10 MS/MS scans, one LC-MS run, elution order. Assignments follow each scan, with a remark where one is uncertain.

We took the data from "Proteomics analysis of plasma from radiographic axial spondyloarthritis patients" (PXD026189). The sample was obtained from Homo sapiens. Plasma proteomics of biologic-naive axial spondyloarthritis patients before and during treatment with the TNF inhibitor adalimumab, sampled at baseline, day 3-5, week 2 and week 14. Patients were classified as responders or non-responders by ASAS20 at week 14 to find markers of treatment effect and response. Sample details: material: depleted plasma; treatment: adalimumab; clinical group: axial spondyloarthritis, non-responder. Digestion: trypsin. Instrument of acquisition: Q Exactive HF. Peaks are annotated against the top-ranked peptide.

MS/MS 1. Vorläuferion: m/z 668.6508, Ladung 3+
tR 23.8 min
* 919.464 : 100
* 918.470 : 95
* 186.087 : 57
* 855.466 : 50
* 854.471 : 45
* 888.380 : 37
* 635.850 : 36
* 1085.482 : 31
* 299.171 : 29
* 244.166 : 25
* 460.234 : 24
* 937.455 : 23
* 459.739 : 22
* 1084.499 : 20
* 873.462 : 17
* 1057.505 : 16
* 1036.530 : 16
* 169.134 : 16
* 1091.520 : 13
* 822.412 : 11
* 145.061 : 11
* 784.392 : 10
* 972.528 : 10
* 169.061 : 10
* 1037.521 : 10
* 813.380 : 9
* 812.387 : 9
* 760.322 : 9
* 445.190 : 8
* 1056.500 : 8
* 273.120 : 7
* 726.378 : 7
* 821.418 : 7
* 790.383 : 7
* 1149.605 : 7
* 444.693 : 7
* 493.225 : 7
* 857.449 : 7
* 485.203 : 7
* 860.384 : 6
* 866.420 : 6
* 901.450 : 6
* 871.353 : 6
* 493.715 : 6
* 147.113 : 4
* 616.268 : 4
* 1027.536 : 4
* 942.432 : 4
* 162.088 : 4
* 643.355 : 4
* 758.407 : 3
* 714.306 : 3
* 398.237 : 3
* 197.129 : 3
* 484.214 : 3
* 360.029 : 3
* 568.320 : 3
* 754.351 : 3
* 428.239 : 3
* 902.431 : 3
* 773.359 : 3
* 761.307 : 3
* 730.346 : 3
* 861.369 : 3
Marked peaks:
mz,ion
147.113,y1+
822.412,y7+
919.464,y8+
460.234,y8++
866.420,y15++
145.061,b2+
273.120,b3+
760.322,b7+
445.190,b8++
493.715,b9++
1085.482,b10+
758.407,y7-CH4SO+
855.466,y8-CH4SO+
901.450,y8-H2O+
902.431,y8-NH3+
871.353,b8-H2O+
485.203,b9-NH3++
Proposed peptide: SGQSEDRQ(deam)PVPGQ(deam)QM(ox)TLK
Est. probability: 25%
Other possibilities: SGQSEDRQ(deam)PVPGQQ(deam)M(ox)TLK (confidence 25%); SGQSEDRQPVPGQ(deam)QM(ox)TLK isolated at M+1 (confidence 10%)

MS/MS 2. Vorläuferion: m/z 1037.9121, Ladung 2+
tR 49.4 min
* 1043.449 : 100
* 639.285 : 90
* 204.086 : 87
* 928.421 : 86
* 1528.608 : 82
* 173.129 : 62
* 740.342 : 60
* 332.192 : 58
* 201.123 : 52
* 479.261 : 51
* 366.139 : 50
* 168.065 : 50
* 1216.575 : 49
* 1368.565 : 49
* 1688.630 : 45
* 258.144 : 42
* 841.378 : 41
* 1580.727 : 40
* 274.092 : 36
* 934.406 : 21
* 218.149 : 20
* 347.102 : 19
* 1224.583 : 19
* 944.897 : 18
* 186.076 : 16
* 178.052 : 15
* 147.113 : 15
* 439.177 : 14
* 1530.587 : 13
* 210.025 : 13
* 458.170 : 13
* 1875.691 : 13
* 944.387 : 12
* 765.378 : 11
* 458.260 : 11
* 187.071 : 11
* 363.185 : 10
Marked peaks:
mz,ion
147.113,y1+
218.149,y2+
332.192,y3+
479.261,y4+
639.285,y5+
740.342,y6+
841.378,y7+
928.421,y8+
1043.449,y9+
1368.565,y12+
1528.608,y13+
1688.630,y14+
201.123,b2+
258.144,b3+
173.129,a2+
187.071,internal GE
347.102,internal GEC(cam)
Proposed peptide: SLGEC(cam)C(cam)D(-h2o)VEDSTTC(cam)FNAK
Est. probability: 55%
Other possibilities: SLGEC(cam)C(cam)DVE(-h2o)DSTTC(cam)FNAK (confidence 30%)
The peaks do not settle the modification site.
Organism: Homo sapiens

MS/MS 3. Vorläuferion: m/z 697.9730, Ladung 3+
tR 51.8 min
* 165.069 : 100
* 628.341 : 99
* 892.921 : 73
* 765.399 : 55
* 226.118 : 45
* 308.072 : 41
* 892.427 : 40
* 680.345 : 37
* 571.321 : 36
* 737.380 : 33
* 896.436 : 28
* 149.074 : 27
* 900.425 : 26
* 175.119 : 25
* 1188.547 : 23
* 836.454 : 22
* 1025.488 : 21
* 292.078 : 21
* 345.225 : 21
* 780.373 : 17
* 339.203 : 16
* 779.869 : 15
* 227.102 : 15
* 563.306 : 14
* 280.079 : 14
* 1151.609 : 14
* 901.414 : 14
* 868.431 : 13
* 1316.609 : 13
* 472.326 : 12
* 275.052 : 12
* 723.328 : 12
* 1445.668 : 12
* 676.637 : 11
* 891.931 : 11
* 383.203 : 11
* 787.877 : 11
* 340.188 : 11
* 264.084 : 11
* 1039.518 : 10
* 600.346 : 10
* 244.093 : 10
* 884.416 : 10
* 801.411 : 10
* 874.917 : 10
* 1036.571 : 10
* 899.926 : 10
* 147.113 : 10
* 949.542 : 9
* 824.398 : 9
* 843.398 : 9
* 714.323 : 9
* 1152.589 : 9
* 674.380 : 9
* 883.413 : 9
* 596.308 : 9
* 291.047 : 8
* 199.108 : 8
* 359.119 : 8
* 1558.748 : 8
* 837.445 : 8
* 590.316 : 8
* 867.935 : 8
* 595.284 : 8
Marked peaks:
mz,ion
175.119,y1+
345.225,y3+
571.321,y5+
628.341,y6+
765.399,y7+
383.203,y7++
896.436,y8+
1025.488,y9+
1188.547,y10+
1316.609,y11+
723.328,y12++
1558.748,y13+
779.869,y13++
892.427,y15++
595.284,y15+++
308.072,b2+
714.323,y12-H2O++
883.413,y15-H2O++
280.079,a2+
339.203,internal PQL
596.308,internal PQLQ(deam)Q
780.373,y13++ M+1
892.921,y15++ M+1
Proposed peptide: M(ox)C(cam)PQLQ(deam)QYEMHGPEGLR isolated at M+1
Est. probability: 85%
Mods: oxidation on M1, carbamidomethylation on C2 and deamidation on Q6 | Elemental formula: C87H135N25O29S3 | Backbone bonds with an ion: 12 of 16 | Organism: Homo sapiens

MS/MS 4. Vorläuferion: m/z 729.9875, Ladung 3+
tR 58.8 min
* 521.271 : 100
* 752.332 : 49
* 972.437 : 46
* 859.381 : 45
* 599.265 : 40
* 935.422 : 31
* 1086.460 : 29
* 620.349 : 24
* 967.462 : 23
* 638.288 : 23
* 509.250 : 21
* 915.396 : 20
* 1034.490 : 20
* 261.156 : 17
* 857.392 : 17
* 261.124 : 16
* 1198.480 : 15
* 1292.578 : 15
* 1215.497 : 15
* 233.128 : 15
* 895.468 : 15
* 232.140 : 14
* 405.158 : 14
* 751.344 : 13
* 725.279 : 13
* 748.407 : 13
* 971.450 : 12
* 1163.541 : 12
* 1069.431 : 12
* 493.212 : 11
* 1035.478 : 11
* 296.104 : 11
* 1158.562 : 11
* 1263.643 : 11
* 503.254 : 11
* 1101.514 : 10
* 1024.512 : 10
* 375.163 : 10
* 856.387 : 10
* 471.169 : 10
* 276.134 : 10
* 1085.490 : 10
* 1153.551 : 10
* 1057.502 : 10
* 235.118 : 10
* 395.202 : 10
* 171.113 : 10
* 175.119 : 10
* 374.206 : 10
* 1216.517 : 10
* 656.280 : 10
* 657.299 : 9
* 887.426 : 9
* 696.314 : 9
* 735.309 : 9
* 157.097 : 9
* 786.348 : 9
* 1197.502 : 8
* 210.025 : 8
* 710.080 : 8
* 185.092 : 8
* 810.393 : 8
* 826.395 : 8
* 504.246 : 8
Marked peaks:
mz,ion
175.119,y1+
232.140,y2+
395.202,y3+
509.250,y4+
638.288,y5+
752.332,y6+
915.396,y7+
1086.460,y9+
1215.497,y10+
599.265,b4+
696.314,b5+
859.381,b6+
1101.514,b8+
735.309,y6-NH3+
1069.431,y9-NH3+
1197.502,y10-H2O+
1198.480,y10-NH3+
656.280,y11-NH3++
786.348,y13-NH3++
374.206,internal PYL
471.169,internal C(cam)YF
Proposed peptide: KC(cam)YFPYLENGYNQ(deam)NYGR isolated at M+1
Est. probability: 75%

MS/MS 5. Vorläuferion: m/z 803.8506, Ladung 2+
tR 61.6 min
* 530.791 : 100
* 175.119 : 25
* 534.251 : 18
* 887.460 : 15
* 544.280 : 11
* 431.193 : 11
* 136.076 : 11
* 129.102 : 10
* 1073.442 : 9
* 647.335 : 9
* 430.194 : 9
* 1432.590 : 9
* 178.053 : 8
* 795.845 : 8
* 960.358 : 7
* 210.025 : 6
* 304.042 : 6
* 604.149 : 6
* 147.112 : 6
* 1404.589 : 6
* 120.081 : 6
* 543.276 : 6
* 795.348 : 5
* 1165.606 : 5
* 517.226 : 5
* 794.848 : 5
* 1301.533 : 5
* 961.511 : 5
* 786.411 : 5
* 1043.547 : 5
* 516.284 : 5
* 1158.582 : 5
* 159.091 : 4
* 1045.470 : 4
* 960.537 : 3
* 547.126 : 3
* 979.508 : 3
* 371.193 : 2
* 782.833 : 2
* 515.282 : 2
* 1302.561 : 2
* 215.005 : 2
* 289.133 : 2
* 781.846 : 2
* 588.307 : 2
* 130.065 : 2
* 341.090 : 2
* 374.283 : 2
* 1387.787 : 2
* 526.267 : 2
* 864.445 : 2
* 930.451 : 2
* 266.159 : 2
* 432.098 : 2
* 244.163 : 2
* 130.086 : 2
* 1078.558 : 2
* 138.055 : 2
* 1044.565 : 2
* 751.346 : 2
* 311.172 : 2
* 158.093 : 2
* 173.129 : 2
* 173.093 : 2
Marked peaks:
mz,ion
175.119,y1+
534.251,y4+
647.335,y5+
530.791,y9++
588.307,y10++
304.042,b2+
432.098,b3+
547.126,b4+
604.149,b5+
960.358,b8+
1073.442,b9+
1301.533,b11+
1432.590,b12+
158.093,y1-NH3+
289.133,y2-NH3+
517.226,y4-NH3+
786.411,y6-NH3+
887.460,y7-NH3+
1043.547,y9-NH3+
1158.582,y10-NH3+
1404.589,a12+
794.848,precursor-H2O++
795.348,precursor-NH3++
795.845,precursor-NH3++ M+1
Proposed peptide: C(pyrocam)C(cam)QDGVTRLPMMR
Est. probability: 90%
Mods: cyclised carbamidomethylation on C1 and carbamidomethylation on C2 | Backbone bonds with an ion: 8 of 12 | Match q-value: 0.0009

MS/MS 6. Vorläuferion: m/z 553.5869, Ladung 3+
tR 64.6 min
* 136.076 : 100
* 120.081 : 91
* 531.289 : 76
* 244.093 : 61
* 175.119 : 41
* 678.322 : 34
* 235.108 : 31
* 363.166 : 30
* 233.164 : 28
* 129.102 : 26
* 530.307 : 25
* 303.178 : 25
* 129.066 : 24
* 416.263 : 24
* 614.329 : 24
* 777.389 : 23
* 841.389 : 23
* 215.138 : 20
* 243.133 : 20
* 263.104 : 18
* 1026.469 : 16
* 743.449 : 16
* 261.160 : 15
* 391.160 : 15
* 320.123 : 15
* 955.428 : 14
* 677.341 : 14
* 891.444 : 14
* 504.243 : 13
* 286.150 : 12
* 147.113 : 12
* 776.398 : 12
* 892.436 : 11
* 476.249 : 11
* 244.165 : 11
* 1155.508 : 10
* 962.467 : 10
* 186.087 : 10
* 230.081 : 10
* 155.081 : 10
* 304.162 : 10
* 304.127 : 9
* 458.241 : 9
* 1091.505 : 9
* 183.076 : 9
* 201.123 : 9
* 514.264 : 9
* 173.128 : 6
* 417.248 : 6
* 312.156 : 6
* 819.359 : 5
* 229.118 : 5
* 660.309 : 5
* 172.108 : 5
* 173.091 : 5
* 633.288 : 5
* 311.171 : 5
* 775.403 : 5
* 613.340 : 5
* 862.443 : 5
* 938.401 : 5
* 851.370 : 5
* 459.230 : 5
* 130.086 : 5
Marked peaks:
mz,ion
175.119,y1+
303.178,y2+
416.263,y3+
531.289,y4+
678.322,y5+
841.389,y6+
955.428,y7+
1026.469,y8+
1155.508,y9+
129.066,b2+
244.093,b3+
391.160,b4+
504.243,b5+
633.288,b6+
286.150,y2-NH3+
514.264,y4-NH3+
614.329,y5-CH4SO+
777.389,y6-CH4SO+
938.401,y7-NH3+
962.467,y8-CH4SO+
1091.505,y9-CH4SO+
363.166,a4+
476.249,a5+
186.087,internal AN
201.123,internal N(deam)L-CO
215.138,internal LE-CO
229.118,internal N(deam)L
233.164,internal FL-CO
235.108,internal DF-CO
243.133,internal LE
261.160,internal FL
263.104,internal DF
320.123,internal GDF
120.081,Imm-F
136.076,Imm-Y
Proposed peptide: AGDFLEANYM(ox)N(deam)LQR
Est. probability: 75%
Other possibilities: AGDFLEANYM(ox)NLQ(deam)R (confidence 20%)
The peaks do not settle the modification site.
Organism: Homo sapiens

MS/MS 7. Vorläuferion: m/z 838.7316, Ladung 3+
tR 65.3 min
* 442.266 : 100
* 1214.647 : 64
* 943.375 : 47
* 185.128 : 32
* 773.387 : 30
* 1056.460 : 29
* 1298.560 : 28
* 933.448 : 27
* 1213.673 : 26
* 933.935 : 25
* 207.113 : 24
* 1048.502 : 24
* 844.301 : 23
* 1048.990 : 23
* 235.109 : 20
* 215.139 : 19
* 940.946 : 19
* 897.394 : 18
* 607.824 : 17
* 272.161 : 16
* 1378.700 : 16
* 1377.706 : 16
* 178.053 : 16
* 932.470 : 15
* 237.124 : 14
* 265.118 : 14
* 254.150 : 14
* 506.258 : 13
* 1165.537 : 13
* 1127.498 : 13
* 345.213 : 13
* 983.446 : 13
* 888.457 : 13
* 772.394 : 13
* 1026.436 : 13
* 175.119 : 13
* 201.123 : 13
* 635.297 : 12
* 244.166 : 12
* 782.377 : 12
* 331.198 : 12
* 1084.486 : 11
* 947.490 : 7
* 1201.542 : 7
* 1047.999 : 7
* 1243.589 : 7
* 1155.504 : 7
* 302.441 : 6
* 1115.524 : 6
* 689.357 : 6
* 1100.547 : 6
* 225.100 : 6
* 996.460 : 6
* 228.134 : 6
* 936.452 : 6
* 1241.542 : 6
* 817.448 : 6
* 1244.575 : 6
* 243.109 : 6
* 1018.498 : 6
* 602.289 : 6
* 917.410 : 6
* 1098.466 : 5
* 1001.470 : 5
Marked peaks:
mz,ion
345.213,y3+
442.266,y4+
817.448,y7+
932.470,y8+
1214.647,y11+
607.824,y11++
1377.706,y12+
689.357,y12++
940.946,y16++
1165.537,y20++
185.128,b2+
272.161,b3+
506.258,b5+
996.460,y17-NH3++
254.150,b3-H2O+
244.166,a3+
1378.700,y12+ M+1
Proposed peptide: IASFSQN(deam)C(cam)DIYPGKDFVQ(deam)PPTK
Est. probability: 75%
Other possibilities: IASFSQ(deam)NC(cam)DIYPGKDFVQ(deam)PPTK (confidence 15%)
The peaks do not settle the modification site.
Organism: Homo sapiens

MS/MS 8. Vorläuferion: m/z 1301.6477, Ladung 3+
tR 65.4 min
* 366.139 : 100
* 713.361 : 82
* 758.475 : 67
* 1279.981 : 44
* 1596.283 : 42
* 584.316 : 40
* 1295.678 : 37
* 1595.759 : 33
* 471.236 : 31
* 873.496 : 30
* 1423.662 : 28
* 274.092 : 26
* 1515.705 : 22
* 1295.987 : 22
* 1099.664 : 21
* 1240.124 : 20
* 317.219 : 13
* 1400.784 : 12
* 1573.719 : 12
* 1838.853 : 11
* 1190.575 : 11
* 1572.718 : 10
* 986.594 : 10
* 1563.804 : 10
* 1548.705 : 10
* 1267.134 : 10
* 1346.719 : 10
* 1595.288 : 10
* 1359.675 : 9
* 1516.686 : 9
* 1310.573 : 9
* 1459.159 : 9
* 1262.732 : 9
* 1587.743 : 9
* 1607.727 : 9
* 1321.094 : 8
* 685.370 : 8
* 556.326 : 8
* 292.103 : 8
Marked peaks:
mz,ion
317.219,y3+
758.475,y8+
873.496,y9+
986.594,y10+
1099.664,y11+
1262.732,y12+
1240.124,y23++
1595.288,y29++
471.236,b4+
584.316,b5+
713.361,b6+
1310.573,b11+
1423.662,b12+
1572.718,b27++
556.326,a5+
1279.981,precursor-CH4SO+++
Proposed peptide: SFVHLEPM(ox)SHELPC(cam)GHTQTVQAHYILN(deam)GGTLLGLK isolated at M+1
Est. probability: 55%
Other possibilities: SFVHLEPM(ox)SHELPC(cam)GHTQTVQ(deam)AHYILN(deam)GGTLLGLK (confidence 15%); SFVHLEPM(ox)SHELPC(cam)GHTQ(deam)TVQAHYILN(deam)GGTLLGLK (confidence 15%)
Organism: Homo sapiens

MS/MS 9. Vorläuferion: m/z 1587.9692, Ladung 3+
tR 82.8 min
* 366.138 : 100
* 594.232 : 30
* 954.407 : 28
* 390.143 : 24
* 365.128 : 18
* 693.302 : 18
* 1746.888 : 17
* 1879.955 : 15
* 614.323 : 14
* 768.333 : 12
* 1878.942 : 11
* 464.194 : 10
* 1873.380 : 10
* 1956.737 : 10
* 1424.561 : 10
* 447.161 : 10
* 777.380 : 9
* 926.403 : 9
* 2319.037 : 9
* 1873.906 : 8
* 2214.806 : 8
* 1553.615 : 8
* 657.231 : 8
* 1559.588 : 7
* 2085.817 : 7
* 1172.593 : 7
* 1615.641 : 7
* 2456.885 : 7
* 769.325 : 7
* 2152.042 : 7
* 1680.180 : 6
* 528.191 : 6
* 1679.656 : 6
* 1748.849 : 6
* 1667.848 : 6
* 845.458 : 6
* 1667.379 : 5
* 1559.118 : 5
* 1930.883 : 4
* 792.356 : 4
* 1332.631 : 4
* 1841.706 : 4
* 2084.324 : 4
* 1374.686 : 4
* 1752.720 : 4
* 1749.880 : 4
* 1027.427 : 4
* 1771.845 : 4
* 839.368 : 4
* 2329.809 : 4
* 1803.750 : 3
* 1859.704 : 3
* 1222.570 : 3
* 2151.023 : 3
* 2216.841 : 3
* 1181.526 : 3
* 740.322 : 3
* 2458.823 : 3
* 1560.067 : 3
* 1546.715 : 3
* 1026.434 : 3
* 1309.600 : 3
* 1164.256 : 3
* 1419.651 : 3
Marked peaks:
mz,ion
390.143,y3+
447.161,y4+
594.232,y5+
693.302,y6+
792.356,y7+
1026.434,y9+
768.333,b6+
954.407,b7+
1424.561,b11+
1553.615,b12+
1841.706,b14+
1956.737,b15+
2085.817,b16+
2214.806,b17+
2329.809,b18+
1559.118,b24++
1615.641,b25++
1679.656,b27++
1803.750,b29++
2084.324,b34++
1859.704,b30-NH3++
365.128,internal FGC(cam)
464.194,internal VFGC(cam)
Proposed peptide: DTWVEHWPEEDEC(cam)QDEEN(deam)QKQC(cam)QDLGAFTESM(ox)VVFGC(cam)PN isolated at M+1
Est. probability: 70%
Other possibilities: DTWVEHWPEEDEC(cam)QDEENQ(deam)KQC(cam)QDLGAFTESM(ox)VVFGC(cam)PN isolated at M+1 (confidence 10%)

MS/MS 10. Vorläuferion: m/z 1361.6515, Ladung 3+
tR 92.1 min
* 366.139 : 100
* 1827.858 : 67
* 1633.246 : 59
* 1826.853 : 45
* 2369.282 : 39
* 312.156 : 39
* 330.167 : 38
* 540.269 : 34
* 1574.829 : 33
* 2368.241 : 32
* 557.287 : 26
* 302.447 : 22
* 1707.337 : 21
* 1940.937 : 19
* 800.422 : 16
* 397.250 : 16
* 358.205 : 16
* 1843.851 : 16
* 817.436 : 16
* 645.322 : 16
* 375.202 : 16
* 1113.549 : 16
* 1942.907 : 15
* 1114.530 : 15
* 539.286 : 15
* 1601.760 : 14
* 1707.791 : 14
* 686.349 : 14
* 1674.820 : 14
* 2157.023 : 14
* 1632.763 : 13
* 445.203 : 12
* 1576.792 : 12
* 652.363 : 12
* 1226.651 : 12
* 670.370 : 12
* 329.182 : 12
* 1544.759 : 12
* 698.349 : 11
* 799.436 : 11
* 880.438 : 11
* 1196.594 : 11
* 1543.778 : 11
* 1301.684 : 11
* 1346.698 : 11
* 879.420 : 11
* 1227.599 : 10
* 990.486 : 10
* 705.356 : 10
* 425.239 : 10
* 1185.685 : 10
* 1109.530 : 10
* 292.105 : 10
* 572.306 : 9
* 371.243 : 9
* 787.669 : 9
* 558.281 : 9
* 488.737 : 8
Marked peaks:
mz,ion
397.250,y3+
1113.549,y9+
1226.651,y10+
1543.778,y12+
1826.853,y15+
1940.937,y16+
1633.246,y28++
330.167,b3+
557.287,b5+
670.370,b6+
817.436,b7+
1346.698,b12+
312.156,b3-H2O+
425.239,b4-H2O+
539.286,b5-H2O+
540.269,b5-NH3+
652.363,b6-H2O+
799.436,b7-H2O+
800.422,b7-NH3+
329.182,internal TIN
375.202,internal NLF
645.322,internal PATLFD
1827.858,y15+ M+1
Proposed peptide: IDTINLFPATLFDAYM(ox)VAQ(deam)NPGEWMLSC(cam)QNLNHLK isolated at M+1
Est. probability: 65%
Other possibilities: IDTINLFPATLFDAYM(ox)VAQN(deam)PGEWMLSC(cam)QNLN(deam)HLK (confidence 5%); IDTINLFPATLFDAYM(ox)VAQN(deam)PGEWMLSC(cam)Q(deam)NLNHLK (confidence 5%)